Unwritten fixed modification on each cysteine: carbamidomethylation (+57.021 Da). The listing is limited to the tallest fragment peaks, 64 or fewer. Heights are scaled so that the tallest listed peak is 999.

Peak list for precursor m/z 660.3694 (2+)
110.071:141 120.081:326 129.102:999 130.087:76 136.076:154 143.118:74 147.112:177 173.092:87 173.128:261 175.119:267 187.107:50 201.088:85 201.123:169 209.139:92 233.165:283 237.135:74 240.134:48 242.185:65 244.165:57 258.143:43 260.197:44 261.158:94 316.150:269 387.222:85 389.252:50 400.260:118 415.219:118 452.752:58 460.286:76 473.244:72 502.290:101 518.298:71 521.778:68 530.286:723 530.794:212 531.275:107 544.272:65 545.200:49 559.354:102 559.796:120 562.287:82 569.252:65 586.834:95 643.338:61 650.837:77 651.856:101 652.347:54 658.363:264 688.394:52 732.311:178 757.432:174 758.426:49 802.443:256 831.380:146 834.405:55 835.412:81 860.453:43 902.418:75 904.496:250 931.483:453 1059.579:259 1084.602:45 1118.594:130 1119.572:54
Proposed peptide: FLKENEVATIR, probability 99%
PTMs: none
Chemical formula: C59H98N16O18
Monoisotopic mass: 1318.7245 Da
Cleavages seen: 9 of 10
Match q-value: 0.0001
Measured neutral mass: 1318.724 Da
Marked peaks:
- y9(2+), 530.29
- b8, 931.48
- F immonium, 120.08
- a2, 233.17
- y1, 175.12
- y9, 1059.58
- y7, 802.44
- y5, 559.35
- parent-NH3(2+), 651.86
- y10(2+), 586.83
- b2, 261.16
- y4, 460.29
- b4, 518.30
- y9-NH3(2+), 521.78
- y6, 688.39
- b3, 389.25
- b7, 860.45
Apparently also in the isolation window: AEDTAVYYCAR (2+, m/z 659.79): b2 201.09, y4 569.25, y5 732.31, y6 831.38, y7 902.42

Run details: Proteins were proteolysed with trypsin.